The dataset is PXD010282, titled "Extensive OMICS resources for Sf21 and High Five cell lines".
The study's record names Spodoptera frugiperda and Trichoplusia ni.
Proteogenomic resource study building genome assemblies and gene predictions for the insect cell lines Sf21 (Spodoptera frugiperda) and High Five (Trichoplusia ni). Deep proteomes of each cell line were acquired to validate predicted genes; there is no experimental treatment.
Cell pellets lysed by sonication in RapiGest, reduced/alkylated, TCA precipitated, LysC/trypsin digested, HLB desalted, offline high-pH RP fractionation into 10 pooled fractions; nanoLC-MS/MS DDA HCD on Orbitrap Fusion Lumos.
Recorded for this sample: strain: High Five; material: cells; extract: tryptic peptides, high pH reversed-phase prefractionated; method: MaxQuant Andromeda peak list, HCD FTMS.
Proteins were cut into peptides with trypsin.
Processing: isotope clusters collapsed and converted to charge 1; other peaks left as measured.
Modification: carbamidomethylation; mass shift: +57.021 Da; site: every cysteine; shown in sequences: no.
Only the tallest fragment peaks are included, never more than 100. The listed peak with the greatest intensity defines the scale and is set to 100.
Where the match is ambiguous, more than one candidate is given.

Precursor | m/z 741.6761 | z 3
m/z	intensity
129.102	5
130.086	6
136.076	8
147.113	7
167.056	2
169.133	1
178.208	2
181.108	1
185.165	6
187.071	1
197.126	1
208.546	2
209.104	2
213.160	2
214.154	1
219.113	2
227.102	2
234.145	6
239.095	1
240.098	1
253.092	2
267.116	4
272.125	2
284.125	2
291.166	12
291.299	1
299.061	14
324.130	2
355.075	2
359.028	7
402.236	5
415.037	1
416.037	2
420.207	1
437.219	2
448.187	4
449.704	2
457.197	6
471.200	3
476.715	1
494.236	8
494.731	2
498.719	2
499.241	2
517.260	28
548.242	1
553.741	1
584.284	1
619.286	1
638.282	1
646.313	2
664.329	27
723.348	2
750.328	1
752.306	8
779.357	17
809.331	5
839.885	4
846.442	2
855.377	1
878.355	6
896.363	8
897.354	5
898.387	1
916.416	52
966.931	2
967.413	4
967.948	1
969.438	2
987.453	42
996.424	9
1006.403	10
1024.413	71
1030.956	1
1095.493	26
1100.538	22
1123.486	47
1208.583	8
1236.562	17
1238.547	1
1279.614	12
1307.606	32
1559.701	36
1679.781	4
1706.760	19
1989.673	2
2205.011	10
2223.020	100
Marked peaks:
147.113: y1+ +K
234.145: y2+ +S
291.166: y3+ +G
420.207: y4+ +E
517.260: y5+ +P
664.329: y6+ +F
779.357: y7+ +D
916.416: y8+ +H
987.453: y9+ +A
494.236: y9++
1100.538: y10+ +I
752.306: b6+
809.331: b7+ +G
896.363: b8+ +S
1024.413: b9+ +Q
1123.486: b10+ +V
1236.562: b11+ +I
1307.606: b12+ +A
1559.701: b14+ +HD
1706.760: b15+ +F
966.931: b17++ +PE
129.102: y1-H2O+
130.086: y1-NH3+
646.313: y6-H2O+
449.704: y8-H2O++
969.438: y9-H2O+
878.355: b8-H2O+
1006.403: b9-H2O+
267.116: a2+
996.424: a9+
1095.493: a10+
1279.614: a12+
2223.020: parent+
181.108: int AH-CO
185.165: int VI-CO
187.071: int GE
209.104: int AH
213.160: int VI
227.102: int PE
253.092: int HD
284.125: int PEG
324.130: int AHD
471.200: int AHDF
136.076: imm(Y)
Matches:
* YMDRGEGSQVIAHDFPEGSK 99%
Formula: C95H143N27O33S
Monoisotopic mass: 2222.0062 Da
Precursor error: +0.1 ppm
Share of listed intensity explained: 85%
Bond coverage: 14 of 19
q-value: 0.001
Measured neutral mass: 2222.006 Da